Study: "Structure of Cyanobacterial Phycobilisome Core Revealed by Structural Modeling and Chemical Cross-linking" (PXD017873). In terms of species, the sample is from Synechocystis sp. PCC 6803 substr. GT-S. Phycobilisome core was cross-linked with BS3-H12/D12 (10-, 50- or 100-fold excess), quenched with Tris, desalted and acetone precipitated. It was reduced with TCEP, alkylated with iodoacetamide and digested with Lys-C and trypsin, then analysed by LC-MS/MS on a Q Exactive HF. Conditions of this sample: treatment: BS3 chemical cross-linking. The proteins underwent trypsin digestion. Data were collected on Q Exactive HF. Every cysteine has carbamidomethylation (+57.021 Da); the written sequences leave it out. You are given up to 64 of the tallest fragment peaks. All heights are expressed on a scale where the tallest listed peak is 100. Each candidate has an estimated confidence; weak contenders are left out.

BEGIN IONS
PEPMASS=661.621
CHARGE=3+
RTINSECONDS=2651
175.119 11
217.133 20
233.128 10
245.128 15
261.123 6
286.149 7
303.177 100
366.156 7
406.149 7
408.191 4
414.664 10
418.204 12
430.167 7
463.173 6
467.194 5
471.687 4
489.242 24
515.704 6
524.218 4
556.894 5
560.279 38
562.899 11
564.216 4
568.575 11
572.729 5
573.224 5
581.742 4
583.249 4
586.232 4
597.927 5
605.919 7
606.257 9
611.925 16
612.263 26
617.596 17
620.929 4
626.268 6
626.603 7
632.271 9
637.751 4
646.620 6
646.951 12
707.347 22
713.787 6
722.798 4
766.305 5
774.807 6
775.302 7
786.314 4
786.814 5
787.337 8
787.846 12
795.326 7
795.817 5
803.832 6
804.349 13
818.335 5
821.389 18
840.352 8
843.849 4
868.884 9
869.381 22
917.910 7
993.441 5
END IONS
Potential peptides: unidentified
Observed mass: 1981.841 Da